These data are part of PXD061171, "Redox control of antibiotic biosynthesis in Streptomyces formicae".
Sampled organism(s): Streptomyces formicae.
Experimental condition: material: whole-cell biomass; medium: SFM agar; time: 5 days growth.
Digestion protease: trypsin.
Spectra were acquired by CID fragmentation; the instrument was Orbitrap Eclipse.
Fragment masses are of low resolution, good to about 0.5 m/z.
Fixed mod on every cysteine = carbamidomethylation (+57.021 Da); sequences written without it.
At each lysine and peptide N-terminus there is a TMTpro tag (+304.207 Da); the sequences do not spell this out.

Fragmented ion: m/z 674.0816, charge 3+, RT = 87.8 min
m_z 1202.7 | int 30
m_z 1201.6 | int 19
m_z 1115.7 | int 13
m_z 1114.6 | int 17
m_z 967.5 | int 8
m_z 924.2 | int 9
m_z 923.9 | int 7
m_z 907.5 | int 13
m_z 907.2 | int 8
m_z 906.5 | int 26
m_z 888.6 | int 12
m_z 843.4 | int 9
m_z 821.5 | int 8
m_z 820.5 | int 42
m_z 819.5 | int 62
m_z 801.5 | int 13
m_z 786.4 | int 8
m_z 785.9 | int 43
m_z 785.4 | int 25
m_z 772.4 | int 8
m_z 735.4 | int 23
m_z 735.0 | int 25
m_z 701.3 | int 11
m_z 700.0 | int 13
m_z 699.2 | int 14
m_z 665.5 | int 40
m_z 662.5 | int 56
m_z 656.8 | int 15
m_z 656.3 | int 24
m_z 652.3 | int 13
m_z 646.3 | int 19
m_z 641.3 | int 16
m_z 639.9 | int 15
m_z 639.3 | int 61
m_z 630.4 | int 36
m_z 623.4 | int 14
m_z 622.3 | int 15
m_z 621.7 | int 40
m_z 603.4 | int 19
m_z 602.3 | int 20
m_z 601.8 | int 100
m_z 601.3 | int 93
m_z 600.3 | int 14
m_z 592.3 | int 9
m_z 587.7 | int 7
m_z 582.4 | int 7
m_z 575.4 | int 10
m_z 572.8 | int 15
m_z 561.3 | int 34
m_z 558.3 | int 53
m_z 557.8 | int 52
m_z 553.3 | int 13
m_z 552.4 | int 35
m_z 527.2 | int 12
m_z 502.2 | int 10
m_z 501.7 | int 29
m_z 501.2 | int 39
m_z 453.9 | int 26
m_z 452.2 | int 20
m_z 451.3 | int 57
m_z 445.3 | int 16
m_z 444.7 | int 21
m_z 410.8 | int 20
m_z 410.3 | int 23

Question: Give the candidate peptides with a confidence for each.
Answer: IAAAGEALLSPVATK
How sure: very strong
Alternatives: none

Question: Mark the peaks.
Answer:
y5^2 410.3
b7^2 444.7
y1 451.3
y1+i 452.2
y6^2 453.9
b8^2 501.2
y2 552.4
y2+i 553.3
b9^2 558.3
b10-18^2 592.3
b10^2 601.8
b13^2 735.0
b14^2 785.9
y5-18 801.5
y5 819.5
y5+i 820.5
b7 or y6-18 888.6
y6 906.5
b9 1114.6
b9+i 1115.7
b10 1201.6

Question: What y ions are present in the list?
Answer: y1, y2, y5 and y6.

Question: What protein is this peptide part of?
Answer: Response regulator transcription factor (J4032_27110, A0ABY3WPV3), residues 120 to 134 (not unique: other genes encoding it, 1).

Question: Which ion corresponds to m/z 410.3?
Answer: The ion y5^2 accounts for m/z 410.3: the last 5 residues (PVATK), charge 2+.

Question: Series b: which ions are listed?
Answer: b7, b8, b9, b10, b13 and b14.